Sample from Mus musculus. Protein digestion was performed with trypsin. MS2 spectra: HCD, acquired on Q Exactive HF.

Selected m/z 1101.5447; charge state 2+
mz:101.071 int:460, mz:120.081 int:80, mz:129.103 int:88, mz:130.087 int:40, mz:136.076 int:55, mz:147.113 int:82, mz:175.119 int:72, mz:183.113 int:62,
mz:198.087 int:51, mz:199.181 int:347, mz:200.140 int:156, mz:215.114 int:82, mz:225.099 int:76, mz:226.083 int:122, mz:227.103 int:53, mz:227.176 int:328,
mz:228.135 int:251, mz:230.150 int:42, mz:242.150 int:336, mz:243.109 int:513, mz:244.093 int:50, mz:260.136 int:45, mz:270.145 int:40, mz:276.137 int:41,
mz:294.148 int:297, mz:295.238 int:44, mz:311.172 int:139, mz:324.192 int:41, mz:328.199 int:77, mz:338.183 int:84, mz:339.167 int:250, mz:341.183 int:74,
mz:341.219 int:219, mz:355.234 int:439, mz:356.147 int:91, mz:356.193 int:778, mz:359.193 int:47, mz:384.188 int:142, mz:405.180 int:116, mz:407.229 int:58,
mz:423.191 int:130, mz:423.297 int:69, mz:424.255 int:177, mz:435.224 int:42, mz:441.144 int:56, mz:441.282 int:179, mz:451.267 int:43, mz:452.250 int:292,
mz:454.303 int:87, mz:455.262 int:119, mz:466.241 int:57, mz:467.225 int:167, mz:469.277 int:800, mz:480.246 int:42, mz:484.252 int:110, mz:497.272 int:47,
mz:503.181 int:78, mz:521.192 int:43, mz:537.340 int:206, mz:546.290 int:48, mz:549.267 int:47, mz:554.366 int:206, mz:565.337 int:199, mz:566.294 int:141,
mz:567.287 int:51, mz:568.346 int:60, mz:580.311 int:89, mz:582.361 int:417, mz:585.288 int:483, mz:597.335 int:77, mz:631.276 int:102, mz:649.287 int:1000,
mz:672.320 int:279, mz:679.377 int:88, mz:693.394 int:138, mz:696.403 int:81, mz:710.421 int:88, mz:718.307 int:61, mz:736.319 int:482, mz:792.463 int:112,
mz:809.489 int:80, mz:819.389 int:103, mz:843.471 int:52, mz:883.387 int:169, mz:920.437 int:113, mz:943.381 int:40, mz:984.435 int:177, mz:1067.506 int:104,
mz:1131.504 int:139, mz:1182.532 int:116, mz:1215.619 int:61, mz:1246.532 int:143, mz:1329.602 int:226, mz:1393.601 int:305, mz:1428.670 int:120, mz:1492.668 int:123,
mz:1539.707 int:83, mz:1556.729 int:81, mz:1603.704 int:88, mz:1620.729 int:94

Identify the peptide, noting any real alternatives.
ILQNIQVFDFTFSPEEM(ox)K
Estimated confidence: very high

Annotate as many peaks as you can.
| m/z | ion |
|---|---|
| 649.287 | y5 |
| 469.277 | b4 |
| 356.193 | internal LQN |
| 243.109 | internal QN |
| 585.288 | y5-CH4SO |
| 736.319 | y6 |
| 101.071 | immonium Q |
| 355.234 | b3 |
| 582.361 | b5 |
| 199.181 | a2 |
| 242.150 | internal LQ |
| 227.176 | b2 |
| 1393.601 | y11 |
| 294.148 | y2 |
| 452.250 | b4-NH3 |
| 672.320 | y6-CH4SO |
| 228.135 | internal NI |
| 1329.602 | y11-CH4SO |
| 341.219 | internal IQV |
| 554.366 | a5 |
| 565.337 | b5-NH3 |
| 441.282 | a4 |
| 984.435 | y8 |
| 883.387 | y7 |
| 200.140 | internal NI-CO |
| 1246.532 | y10 |
| 1131.504 | y9 |
| 693.394 | b6-NH3 |
| 423.191 | y3 |
| 1492.668 | y12 |
| 1428.670 | y12-CH4SO |
| 455.262 | internal NIQV |
| 405.180 | y3-H2O |
| 1182.532 | y10-CH4SO |
| 920.437 | y8-CH4SO |
| 792.463 | b7-NH3 |
| 484.252 | internal QNIQ |
| 1067.506 | y9-CH4SO |
| 819.389 | y7-CH4SO |
| 631.276 | y5-H2O |
| 1620.729 | y13 |
| 356.147 | internal PEE |
| 1603.704 | y13-NH3 |
| 129.103 | y1-H2O |
| 710.421 | b6 |
| 215.114 | internal QN-CO |
| 147.113 | y1 |
| 1556.729 | y13-CH4SO |
| 120.081 | immonium F |
| 809.489 | b7 |
| 503.181 | internal PEEM(ox) |
| 718.307 | y6-H2O |
| 227.103 | internal PE |
| 359.193 | y3-CH4SO |
| 451.267 | b4-H2O |
| 230.150 | y2-CH4SO |
| 276.137 | y2-H2O |
| 130.087 | y1-NH3 |